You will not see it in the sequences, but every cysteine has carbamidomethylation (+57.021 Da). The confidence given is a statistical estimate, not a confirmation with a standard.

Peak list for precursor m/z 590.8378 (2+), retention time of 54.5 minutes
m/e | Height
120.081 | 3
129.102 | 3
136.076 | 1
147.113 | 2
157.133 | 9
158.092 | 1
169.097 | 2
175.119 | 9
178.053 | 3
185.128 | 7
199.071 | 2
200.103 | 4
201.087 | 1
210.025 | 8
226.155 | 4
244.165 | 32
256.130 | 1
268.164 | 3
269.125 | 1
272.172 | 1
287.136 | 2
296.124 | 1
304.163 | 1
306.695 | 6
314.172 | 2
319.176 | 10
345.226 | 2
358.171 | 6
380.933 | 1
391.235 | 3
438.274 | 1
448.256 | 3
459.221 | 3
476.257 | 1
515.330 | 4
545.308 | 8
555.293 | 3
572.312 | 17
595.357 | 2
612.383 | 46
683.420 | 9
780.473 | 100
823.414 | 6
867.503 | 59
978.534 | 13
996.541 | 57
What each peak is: y1 (175.119), y3 (345.226), y5 (515.330), y6 (612.383), y6²⁺ (306.695), y7 (683.420), y8 (780.473), y9 (867.503), y10 (996.541), b2 (185.128), b3 (314.172), y1-NH3 (158.092), y6-NH3 (595.357), y10-H2O (978.534), a2 (157.133), int. PA (169.097), int. SPA (256.130), int. PGI (268.164), int. PGIVA (438.274)
What it could be: {"AIESPAPGIVAR": 0.99}
Mods: none | Matched intensity: 72% | Protein match: ATP synthase subunit alpha, chloroplastic (atpA, P26526) | Location: 129-140 | Organism: Chlamydomonas reinhardtii | Stretches of unproven order: A1-I2, G8-I9, V10-A11

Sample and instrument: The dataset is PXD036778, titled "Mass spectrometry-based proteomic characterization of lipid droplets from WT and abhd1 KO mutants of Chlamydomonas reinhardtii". Sample: Chlamydomonas reinhardtii. Conditions of this sample: material: isolated lipid droplets; treatment: nitrogen starvation; genotype: abhd1-2 knockout. Protease for the digest: trypsin. Mass spectrometer: Q Exactive HF.